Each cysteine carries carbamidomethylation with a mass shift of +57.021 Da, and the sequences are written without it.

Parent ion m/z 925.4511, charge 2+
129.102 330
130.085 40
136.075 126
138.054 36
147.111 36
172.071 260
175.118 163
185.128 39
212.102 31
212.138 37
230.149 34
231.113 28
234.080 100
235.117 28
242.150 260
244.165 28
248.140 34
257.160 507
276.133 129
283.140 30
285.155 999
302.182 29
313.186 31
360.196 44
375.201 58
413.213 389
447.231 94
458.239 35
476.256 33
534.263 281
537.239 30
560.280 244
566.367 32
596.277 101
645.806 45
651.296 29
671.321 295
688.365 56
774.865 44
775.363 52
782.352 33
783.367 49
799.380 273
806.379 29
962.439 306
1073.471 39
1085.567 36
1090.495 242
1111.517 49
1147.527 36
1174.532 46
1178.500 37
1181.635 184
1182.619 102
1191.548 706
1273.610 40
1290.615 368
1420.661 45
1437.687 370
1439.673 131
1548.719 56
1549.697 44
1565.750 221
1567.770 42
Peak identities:
- 136.075: immonium Y
- 172.071: b2
- 175.118: y1
- 185.128: internal-AI
- 242.150: internal-IQ
- 248.140: internal-QF-CO
- 257.160: a3
- 276.133: internal-QF
- 285.155: b3
- 313.186: internal-AIQ
- 360.196: y3
- 375.201: internal-QFV
- 413.213: b4
- 447.231: y4
- 534.263: y5
- 537.239: y9-NH3++
- 560.280: b5
- 596.277: y10++
- 645.806: y11++
- 671.321: y6
- 774.865: y13-NH3++
- 775.363: y13-NH3++ 13C
- 782.352: y7-NH3
- 783.367: y13++
- 799.380: y7
- 962.439: y8
- 1073.471: y9-NH3
- 1090.495: y9
- 1174.532: y10-NH3
- 1191.548: y10
- 1290.615: y11
- 1420.661: y12-NH3
- 1437.687: y12
- 1548.719: y13-NH3
- 1565.750: y13
Best hit: (carb)-GAIQFVTQYQHSSGQR
Certainty: very high
Mods: carbamylation on the N-terminus
Elemental formula: C79H120N26O26
Precursor mass error: +0.5 ppm
Explained intensity: 80%
Cleavages seen: 13 of 15
From protein: Protein transport protein Sec23A (SEC23A, Q15436)
Taxon: Homo sapiens

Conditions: The sample was obtained from Homo sapiens. Recorded for this sample: material: lung tissue; clinical group: adjacent non-tumor lung; method: label-free LC-MS/MS, Q Exactive, basic reversed-phase fractionation; fraction: bRPLC fraction 06. For digestion, trypsin was used. Ion dissociation was performed by HCD.